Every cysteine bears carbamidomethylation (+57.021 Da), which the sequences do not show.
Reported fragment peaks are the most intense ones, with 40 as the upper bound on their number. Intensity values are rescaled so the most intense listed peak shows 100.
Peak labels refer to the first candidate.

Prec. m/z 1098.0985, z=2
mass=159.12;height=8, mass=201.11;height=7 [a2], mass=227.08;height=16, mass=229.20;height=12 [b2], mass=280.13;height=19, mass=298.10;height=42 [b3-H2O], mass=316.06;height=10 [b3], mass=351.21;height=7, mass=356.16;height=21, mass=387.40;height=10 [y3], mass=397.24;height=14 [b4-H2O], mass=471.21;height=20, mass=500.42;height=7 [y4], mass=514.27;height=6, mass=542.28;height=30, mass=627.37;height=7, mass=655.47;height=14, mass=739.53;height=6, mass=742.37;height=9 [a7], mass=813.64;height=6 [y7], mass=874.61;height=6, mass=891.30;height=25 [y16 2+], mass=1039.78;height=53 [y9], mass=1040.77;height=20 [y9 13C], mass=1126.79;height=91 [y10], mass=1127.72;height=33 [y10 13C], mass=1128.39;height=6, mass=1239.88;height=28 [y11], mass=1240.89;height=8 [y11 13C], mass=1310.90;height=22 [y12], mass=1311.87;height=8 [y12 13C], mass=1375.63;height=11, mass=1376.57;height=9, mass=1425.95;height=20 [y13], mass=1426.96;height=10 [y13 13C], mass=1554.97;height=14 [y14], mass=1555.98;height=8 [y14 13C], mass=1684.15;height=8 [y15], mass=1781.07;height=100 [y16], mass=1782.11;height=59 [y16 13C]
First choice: EVSVPEEDAISPESLILVLR, probability 99%
Elemental formula: C97H163N23O34
Monoisotopic mass: 2194.1733 Da
Mass error: +4.2 ppm
Cleavages seen: 13 of 19
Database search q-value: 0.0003
Species: Trypanosoma brucei

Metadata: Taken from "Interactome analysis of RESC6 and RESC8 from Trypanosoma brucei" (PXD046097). The biological source of the sample is Trypanosoma brucei. Sample conditions: strain: procyclic form 29-13; material: mitochondrial extract; extract: streptavidin pulldown of biotinylated proteins; genotype: RESC8-TurboID, RESC14 RNAi. Protein cleavage by trypsin. Spectra from Orbitrap Fusion Lumos, fragmentation method HCD. Fragment masses are of low resolution, good to about 0.5 m/z.